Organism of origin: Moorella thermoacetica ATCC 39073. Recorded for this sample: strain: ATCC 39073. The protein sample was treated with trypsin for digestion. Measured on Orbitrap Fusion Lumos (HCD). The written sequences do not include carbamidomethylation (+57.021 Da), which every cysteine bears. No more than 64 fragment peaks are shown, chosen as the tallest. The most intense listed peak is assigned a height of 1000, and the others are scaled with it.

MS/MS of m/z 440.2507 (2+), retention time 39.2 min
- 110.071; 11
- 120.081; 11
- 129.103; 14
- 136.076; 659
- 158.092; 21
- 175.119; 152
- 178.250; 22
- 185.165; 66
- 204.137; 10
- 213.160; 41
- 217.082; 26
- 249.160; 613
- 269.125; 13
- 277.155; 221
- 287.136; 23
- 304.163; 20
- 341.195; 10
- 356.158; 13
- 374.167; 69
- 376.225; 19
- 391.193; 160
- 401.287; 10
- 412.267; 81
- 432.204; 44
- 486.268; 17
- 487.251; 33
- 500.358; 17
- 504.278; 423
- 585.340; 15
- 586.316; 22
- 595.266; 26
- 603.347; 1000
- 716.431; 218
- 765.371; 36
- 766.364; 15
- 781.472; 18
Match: YLVLSER
Match confidence: 99%
Modified residues: none; Mass error: +0.8 ppm; Intensity explained: 92%; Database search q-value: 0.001; Neutral mass: 878.487 Da
Annotation:
175.12: y1
304.16: y2
391.19: y3
504.28: y4
603.35: y5
716.43: y6
277.16: b2
376.23: b3
158.09: y1-NH3
287.14: y2-NH3
374.17: y3-NH3
486.27: y4-H2O
487.25: y4-NH3
585.34: y5-H2O
586.32: y5-NH3
249.16: a2
185.17: LV-CO internal
213.16: LV internal
217.08: SE internal
136.08: immonium Y